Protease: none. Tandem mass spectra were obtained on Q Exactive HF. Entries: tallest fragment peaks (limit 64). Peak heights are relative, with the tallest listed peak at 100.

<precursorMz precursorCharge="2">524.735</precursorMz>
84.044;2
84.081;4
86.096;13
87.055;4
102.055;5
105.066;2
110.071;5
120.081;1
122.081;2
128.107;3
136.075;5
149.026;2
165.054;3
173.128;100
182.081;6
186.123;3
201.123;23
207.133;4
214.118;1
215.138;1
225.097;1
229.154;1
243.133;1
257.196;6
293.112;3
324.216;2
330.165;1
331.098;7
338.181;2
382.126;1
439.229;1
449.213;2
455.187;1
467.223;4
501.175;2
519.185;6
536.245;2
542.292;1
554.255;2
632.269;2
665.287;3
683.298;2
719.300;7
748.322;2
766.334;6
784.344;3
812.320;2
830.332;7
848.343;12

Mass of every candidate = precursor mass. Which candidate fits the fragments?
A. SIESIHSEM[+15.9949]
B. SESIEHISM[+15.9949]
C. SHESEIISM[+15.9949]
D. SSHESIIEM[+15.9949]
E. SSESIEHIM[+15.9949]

The answer is SIESIHSEM[+15.9949], option A. Count of matched b and y ions: 7 for A, 2 for B, 2 for C, 0 for D and 0 for E.

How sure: 99%
Interpreted peaks: 382.13 (y3), 519.19 (y4), 632.27 (y5), 719.30 (y6), 848.34 (y7), 201.12 (b2), 330.17 (b3), 455.19 (y4-CH4SO), 501.18 (y4-H2O), 784.34 (y7-CH4SO), 830.33 (y7-H2O), 173.13 (a2), 215.14 (IE-CO internal), 225.10 (HS internal), 243.13 (IE internal), 338.18 (SIH internal), 467.22 (ESIH internal), 84.04 (Imm-E-H2O), 86.10 (Imm-L/I), 102.06 (Imm-E), 110.07 (Imm-H)